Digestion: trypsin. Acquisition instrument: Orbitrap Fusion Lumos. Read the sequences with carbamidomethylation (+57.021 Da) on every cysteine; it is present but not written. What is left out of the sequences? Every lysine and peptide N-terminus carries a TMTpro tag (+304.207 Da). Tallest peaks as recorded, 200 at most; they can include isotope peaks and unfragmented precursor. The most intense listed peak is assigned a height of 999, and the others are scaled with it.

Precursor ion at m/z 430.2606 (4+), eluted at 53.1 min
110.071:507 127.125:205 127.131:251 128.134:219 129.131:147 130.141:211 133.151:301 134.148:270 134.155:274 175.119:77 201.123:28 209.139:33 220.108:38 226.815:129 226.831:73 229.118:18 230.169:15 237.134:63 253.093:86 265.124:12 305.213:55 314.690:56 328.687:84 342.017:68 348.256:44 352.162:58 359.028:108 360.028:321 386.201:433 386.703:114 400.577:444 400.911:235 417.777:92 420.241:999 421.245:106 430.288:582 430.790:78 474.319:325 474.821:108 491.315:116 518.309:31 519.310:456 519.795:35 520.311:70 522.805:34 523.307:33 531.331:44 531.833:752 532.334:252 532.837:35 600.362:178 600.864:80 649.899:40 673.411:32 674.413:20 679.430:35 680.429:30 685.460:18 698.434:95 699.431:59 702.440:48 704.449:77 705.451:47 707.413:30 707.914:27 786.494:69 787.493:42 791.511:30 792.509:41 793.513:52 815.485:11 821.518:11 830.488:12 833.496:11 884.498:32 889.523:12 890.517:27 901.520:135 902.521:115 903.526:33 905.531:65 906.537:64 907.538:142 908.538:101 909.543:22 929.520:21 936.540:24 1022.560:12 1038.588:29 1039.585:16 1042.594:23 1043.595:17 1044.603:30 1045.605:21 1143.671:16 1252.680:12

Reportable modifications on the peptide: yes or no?
No, nothing to report.

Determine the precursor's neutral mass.
That works out to 1717.013 Da: (m/z − 1.00728) × 4.

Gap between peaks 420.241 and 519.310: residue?
The observed gap, 99.069, agrees with the residue mass of valine (V), 99.068.

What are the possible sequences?
DVHDILNKR (99%)

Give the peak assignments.
b(1) 420.241
y(6)^2+ 531.833
immonium H 110.071
b(2) 519.310
y(7)^3+ 400.577
b(4)^2+ 386.201
y(5)^2+ 474.319
tag reporter 133.151
tag reporter 134.155
tag reporter 134.148
y(6)^2+ iso1 532.334
tag reporter 127.131
y(7)^3+ iso1 400.911
tag reporter 128.134
tag reporter 130.141
tag reporter 127.125
y(7)^2+ 600.362
tag reporter 129.131
a(2) 491.315
b(4)^2+ iso1 386.703
y(5)^2+ iso1 474.821
b(1) iso1 421.245
y(4)^2+ 417.777
internal HD 253.093
b(3)^2+ 328.687
y(7)^2+ iso1 600.864
y(1) 175.119
b(2) iso1 520.311
internal VH 237.134
internal VHD 352.162
whole tag 305.213
y(8)^2+ 649.899
y(6)^2+ iso2 532.837
internal VH-CO 209.139
internal DI-CO 201.123
internal DI 229.118

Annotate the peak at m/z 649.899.
You are looking at y(8)^2+ at m/z 649.899, which corresponds to the last 8 residues (VHDILNKR), charge 2+.